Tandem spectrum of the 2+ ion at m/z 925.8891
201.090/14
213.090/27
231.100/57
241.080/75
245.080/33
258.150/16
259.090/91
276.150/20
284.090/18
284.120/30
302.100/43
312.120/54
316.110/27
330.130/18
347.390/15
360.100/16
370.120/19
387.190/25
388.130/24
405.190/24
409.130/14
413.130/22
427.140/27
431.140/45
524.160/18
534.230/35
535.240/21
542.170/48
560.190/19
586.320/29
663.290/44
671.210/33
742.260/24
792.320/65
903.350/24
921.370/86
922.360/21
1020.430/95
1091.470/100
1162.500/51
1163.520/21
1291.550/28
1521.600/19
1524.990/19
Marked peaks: 276.150 = y2+, 405.190 = y3+, 534.230 = y4+, 663.290 = y5+, 792.320 = y6+, 921.370 = y7+, 259.090 = b2+, 388.130 = b3+, 258.150 = y2-H2O+, 387.190 = y3-H2O+, 903.350 = y7-H2O+, 241.080 = b2-H2O+, 370.120 = b3-H2O+, 231.100 = a2+
Rank 1: EEEKNKGDEEEEEEK (good, 90%)
Formula: C73H115N19O37
Calculated mass: 1849.7701 Da
Explained intensity: 39%
Protein: Calnexin (Canx, P35565)
Observed mass: 1849.764 Da
Order taken from the database: K4-D8, E14-K15

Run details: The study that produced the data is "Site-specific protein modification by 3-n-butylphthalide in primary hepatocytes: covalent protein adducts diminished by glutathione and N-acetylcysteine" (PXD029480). The sample under study is from Rattus norvegicus. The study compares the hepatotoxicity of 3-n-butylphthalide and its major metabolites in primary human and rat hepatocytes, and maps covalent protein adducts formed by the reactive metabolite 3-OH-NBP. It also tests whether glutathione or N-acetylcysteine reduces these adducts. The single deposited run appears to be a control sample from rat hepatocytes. Primary rat hepatocyte proteins digested and analysed by LC-MS/MS on a Q Exactive HF-X to identify 3-OH-NBP-modified Cys, Lys and Ser sites. The digesting enzyme was trypsin. Measurements were performed with Q Exactive HF-X as the instrument.